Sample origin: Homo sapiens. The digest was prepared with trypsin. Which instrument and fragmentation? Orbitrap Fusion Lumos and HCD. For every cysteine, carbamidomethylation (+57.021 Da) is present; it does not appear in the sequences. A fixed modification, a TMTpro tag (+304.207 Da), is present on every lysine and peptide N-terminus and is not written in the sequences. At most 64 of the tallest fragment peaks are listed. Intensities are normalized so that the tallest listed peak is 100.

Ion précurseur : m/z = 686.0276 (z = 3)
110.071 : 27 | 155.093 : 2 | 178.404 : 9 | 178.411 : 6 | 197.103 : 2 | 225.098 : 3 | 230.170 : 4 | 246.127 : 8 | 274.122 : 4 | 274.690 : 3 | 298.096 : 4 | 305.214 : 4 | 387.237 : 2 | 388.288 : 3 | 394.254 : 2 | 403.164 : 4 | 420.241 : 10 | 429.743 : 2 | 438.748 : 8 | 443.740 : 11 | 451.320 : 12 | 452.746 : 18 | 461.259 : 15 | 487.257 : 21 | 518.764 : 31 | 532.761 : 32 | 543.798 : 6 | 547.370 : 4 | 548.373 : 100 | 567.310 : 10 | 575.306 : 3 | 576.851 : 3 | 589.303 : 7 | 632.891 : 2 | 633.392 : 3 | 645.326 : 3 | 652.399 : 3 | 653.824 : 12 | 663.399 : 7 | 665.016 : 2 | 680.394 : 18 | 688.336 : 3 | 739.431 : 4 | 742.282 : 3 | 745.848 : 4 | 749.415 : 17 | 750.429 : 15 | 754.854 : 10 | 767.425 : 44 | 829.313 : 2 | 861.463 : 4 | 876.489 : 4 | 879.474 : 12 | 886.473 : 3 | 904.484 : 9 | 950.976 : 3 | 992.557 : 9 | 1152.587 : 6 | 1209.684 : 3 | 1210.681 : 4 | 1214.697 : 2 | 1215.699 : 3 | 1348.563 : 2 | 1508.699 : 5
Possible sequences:
1. DFLSHCLESDPK | 99%
Mods: only the fixed ones
Elemental formula: C78[13C]14H144N18[15N]4O28S
Mass error: +0.8 ppm
Matched intensity: 75%
Cleavages seen: 11 of 11
From protein: Mitogen-activated protein kinase kinase kinase 4 (MAP3K4, Q9Y6R4)
Location: 1576-1587
Peaks accounted for: 110.071 imm H | 197.103 int(SH-CO) | 225.098 int(SH) | 246.127 int(CL-CO) | 274.122 int(CL) | 274.690 y2++ | 298.096 int(HC) | 305.214 whole tag | 403.164 int(CLE) | 420.241 b1 | 443.740 b5-H2O++ | 451.320 y1 | 452.746 b5++ | 532.761 b6++ | 548.373 y2 | 567.310 b2 | 589.303 b7++ | 645.326 y8++ | 652.399 a3 | 653.824 b8++ | 663.399 y3 | 680.394 b3 | 688.336 b9-H2O++ | 739.431 a4 | 745.848 b10-H2O++ | 749.415 b4-H2O | 750.429 y4 | 754.854 b10++ | 767.425 b4 | 861.463 y5-H2O | 876.489 a5 | 879.474 y5 | 886.473 b5-H2O | 904.484 b5 | 992.557 y6 | 1152.587 y7 | 1508.699 b10